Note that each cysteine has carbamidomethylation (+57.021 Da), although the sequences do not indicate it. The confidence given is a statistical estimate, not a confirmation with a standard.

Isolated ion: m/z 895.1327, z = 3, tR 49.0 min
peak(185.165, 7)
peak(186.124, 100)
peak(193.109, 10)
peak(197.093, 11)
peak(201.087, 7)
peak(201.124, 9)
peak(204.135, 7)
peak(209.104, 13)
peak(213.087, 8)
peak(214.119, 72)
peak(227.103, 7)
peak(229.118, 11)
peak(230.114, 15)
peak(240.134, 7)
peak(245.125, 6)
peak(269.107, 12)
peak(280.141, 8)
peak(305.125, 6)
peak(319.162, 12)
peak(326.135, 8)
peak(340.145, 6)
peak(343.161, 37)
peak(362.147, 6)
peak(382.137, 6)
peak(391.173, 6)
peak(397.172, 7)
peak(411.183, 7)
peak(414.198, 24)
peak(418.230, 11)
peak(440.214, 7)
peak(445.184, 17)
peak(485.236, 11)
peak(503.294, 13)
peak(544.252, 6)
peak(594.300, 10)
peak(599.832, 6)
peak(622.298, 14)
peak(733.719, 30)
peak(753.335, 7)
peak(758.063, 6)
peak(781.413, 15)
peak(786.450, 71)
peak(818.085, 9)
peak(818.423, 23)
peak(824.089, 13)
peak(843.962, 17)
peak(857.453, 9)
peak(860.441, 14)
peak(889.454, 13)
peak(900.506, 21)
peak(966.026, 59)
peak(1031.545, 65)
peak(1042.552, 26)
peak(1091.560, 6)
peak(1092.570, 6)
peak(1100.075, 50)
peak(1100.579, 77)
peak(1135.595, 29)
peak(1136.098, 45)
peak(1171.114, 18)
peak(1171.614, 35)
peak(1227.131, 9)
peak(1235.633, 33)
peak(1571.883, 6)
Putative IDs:
1) NVEAAHMMIDFLLRPEIAEQISR (prob. 99%)
Modifications: none
Monoisotopic mass: 2682.3622 Da
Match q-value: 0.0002
Residues whose order the peaks leave open: N1-V2, F11-L13, P15-E19, Q20-R23
Matched peaks: 186.124: a2+; 197.093: b2-NH3+; 201.087: int. EA; 201.124: int. IS; 209.104: int. AH; 214.119: b2+; 227.103: int. PE; 229.118: int. VE; 245.125: y2-NH3+; 269.107: int. HM; 280.141: int. AAH; 326.135: b3-NH3+; 340.145: int. AHM; 343.161: b3+; 397.172: b4-NH3+; 411.183: int. AAHM; 414.198: b4+; 485.236: b5+; 503.294: y4+; 594.300: a6+; 599.832: y10++; 622.298: b6+; 753.335: b7+; 786.450: y13++; 824.089: y21+++; 843.962: y14++; 889.454: precursor-NH3+++; 900.506: y15++; 966.026: y16++; 1031.545: y17++; 1042.552: y9+; 1091.560: y18-NH3++; 1100.075: y18++; 1100.579: y18++ isotope; 1135.595: y19++; 1136.098: y19++ isotope; 1171.114: y20++; 1171.614: y20++ isotope; 1227.131: y21-NH3++; 1235.633: y21++; 1571.883: y13+

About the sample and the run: Sample: Vibrio anguillarum. Digestion protease: trypsin. The peptide ions were fragmented by HCD; the mass spectrometer was Q Exactive.